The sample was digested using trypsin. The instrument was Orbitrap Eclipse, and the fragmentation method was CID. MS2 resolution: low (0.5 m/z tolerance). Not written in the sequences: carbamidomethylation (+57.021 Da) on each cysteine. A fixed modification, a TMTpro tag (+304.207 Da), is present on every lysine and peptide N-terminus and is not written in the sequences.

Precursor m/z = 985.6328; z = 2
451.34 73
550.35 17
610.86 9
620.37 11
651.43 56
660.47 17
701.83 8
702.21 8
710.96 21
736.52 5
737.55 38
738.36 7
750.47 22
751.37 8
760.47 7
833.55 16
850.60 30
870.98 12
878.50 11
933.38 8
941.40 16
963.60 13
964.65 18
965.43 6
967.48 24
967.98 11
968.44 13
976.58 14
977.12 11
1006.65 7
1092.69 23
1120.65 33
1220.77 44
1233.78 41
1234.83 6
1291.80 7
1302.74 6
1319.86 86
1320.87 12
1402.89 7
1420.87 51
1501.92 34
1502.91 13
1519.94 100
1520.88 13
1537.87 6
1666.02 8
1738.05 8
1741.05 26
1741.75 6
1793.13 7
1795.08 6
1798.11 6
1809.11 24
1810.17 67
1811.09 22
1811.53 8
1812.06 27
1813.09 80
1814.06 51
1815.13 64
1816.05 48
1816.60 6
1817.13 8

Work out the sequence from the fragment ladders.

Since the precursor at m/z 985.6328 has charge 2+, its neutral mass is 1969.251 Da.

The y series is read from the C-terminus and starts from water plus a proton (19.018):
y1 451.34: +432.32 = K(+304.21)
y2 550.35: +99.01 = V
y3 651.43: +101.08 = T
y4 750.47: +99.04 = V
y5 878.50: +128.03 = Q
y6 1006.65: +128.15 = Q
y7 1120.65: +114.00 = N
y8 1233.78: +113.13 = L/I
Spacing between the final y ion and MH+: 736.48 = K(+304.21) with the terminal +304.21

b-ion series, N-terminus onward, starting at 1.007 (a proton):
b1 737.55: +736.54 = K(+304.21) with the terminal +304.21
b2 850.60: +113.05 = L/I
b3 964.65: +114.05 = N
b4 1092.69: +128.04 = Q
b5 1220.77: +128.08 = Q
b6 1319.86: +99.09 = V
b7 1420.87: +101.01 = T
b8 1519.94: +99.07 = V
How far from the last b ion to MH+ minus water? 432.31 = K(+304.21)

The match is KINQQVTVK (calculated mass 1969.251 Da). The masses do not tell L from I, so that choice is not read from the ladders.

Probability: 0.99
Annotated peaks: y1 (451.34), y2 (550.35), b5 2+ (610.86), y3 (651.43), b6 2+ (660.47), b7 2+ (710.96), b1 (737.55), b1 M+1 (738.36), y4 (750.47), y4 M+1 (751.37), b8 2+ (760.47), b2-NH3 (833.55), b2 (850.60), y5 (878.50), b3 (964.65), p-H2O 2+ (976.58), y6 (1006.65), b4 (1092.69), y7 (1120.65), b5 (1220.77), y8 (1233.78), y8 M+1 (1234.83), a6 (1291.80), b6-NH3 (1302.74), b6 (1319.86), b6 M+1 (1320.87), b7-H2O (1402.89), b7 (1420.87), b8-H2O (1501.92), b8 (1519.94), b8 M+1 (1520.88)